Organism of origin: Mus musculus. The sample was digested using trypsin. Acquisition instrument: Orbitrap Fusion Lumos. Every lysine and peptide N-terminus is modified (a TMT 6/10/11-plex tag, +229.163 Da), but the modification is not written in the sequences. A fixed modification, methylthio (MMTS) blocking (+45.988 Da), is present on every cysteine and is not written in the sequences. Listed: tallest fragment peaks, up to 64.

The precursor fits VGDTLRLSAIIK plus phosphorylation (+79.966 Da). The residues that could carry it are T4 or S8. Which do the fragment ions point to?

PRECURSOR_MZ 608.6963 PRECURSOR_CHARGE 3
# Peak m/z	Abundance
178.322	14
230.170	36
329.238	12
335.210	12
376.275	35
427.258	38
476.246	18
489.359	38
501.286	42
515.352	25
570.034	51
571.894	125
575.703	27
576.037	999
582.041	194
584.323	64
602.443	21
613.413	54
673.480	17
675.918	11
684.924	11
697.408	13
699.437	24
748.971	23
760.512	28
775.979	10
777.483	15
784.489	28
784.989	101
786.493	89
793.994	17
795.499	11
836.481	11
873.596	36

Modification at T4 explains y8++ at 571.894, y5 at 760.512 and y6 at 873.596; modification at S8 does not. The location is T4: VGDT[Phospho]LRLSAIIK.

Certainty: 0.99
Fragment ions:
230.170 → cleaved tag
329.238 → b1
376.275 → y1
427.258 → b6-H3PO4++
476.246 → b6++
489.359 → y2
501.286 → b3
515.352 → y7++
571.894 → y8++
576.037 → parent-H3PO4+++
584.323 → b4-H3PO4
602.443 → y3
613.413 → y9-H3PO4++
673.480 → y4
675.918 → b11-H3PO4++
697.408 → b5-H3PO4
699.437 → y11-H3PO4++
760.512 → y5
873.596 → y6